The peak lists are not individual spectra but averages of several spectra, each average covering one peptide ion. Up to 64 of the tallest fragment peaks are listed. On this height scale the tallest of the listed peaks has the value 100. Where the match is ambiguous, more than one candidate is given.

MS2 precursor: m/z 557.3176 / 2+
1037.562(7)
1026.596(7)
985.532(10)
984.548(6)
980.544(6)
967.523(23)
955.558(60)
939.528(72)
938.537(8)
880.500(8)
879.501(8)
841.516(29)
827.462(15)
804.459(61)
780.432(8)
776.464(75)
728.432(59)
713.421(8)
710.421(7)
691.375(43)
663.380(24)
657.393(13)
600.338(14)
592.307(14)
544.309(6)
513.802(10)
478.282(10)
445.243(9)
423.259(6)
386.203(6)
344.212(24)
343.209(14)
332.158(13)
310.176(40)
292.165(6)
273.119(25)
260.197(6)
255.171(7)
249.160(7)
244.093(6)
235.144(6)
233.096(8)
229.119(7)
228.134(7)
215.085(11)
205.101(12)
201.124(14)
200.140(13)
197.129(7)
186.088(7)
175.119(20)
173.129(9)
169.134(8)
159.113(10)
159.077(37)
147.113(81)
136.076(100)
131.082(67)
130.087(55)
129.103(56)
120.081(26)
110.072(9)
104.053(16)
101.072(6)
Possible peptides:
1) SANIALVLYK with a sodium ion in place of a proton (+21.982 Da) (unlocalised) - almost certain
Protein's organism: Escherichia coli
Identified fragments:
ion	m/z
a2	131.08
imm. Y	136.08
b2	159.08
b3	273.12
y2	332.16
b4	386.20
y3	445.24
y8^2	478.28
y9^2	513.80
y4	544.31
y5	657.39
y6	728.43
y7	841.52
y8-17	938.54
y8	955.56
y9	1026.60

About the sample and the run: Species of origin: Escherichia coli. Fragment ions were generated by HCD.